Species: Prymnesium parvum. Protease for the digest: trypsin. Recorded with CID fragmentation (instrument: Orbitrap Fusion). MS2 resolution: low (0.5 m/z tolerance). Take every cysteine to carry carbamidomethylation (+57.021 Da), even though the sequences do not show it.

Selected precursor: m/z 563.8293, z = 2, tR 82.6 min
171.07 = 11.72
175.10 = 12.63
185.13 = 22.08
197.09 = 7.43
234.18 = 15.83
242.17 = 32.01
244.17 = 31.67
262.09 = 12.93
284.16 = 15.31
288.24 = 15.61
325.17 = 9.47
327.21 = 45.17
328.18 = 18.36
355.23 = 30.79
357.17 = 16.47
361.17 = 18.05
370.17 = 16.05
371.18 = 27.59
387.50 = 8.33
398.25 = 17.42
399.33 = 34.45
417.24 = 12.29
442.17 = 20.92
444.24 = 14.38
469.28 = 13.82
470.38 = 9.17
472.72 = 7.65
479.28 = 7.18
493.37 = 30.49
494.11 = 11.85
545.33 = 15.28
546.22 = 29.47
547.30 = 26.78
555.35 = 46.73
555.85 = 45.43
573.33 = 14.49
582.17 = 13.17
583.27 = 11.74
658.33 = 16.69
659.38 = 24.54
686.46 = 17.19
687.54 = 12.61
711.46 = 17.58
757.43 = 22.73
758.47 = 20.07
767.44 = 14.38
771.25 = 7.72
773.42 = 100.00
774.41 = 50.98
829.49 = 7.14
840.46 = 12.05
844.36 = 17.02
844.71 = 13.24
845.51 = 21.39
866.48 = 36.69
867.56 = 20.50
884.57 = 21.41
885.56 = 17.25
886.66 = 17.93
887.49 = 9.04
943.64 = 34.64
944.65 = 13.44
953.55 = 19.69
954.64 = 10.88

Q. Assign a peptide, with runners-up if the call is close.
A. AAVGAVLQELR (0.99)

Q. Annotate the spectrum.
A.
  175.10 y1
  242.17 b3
  288.24 y2
  370.17 b5
  417.24 y3
  469.28 b6
  545.33 y4
  582.17 b7
  658.33 y5
  757.43 y6

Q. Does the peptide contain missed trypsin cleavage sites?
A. Missed cleavages: none.

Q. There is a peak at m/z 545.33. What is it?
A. The peak at m/z 545.33 comes from y4, that is, the last 4 residues (QELR), charge 1+.